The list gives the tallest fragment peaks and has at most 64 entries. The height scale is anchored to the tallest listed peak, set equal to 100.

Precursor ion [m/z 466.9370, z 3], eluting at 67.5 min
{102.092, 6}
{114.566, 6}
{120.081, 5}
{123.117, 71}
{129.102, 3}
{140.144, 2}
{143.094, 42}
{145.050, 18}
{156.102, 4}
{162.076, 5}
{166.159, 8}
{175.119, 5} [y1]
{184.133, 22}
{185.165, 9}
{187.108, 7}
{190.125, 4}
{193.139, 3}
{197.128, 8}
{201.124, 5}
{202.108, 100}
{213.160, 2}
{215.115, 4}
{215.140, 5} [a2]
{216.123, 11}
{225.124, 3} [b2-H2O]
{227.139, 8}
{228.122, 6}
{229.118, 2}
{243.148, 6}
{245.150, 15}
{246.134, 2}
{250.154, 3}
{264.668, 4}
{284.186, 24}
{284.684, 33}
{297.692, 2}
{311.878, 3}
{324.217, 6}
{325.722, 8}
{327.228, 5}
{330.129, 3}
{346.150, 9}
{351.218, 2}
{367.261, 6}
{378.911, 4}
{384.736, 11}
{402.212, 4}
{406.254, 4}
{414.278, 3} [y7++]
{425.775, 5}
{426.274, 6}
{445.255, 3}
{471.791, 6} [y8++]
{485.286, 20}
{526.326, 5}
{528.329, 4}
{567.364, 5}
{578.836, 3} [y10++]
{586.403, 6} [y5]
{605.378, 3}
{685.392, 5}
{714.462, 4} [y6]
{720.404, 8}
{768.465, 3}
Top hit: ELDVDLQALVKR
Est. probability: 90%
Alternatives: none close
Mods: none
Chemical formula: C61H107N17O20
Precursor mass error: +1.0 ppm
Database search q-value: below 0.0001

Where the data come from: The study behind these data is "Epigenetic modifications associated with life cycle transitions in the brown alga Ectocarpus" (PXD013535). Species of origin: Ectocarpus siliculosus. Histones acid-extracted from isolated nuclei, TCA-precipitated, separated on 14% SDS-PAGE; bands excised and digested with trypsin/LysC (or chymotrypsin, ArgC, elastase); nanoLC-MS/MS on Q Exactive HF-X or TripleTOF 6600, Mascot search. Conditions of this sample: strain: Ec32; material: histones from isolated nuclei; extract: acid-extracted histones, SDS-PAGE gel band, protease digest. The sample was digested using trypsin. Acquisition: HCD on Q Exactive HF-X.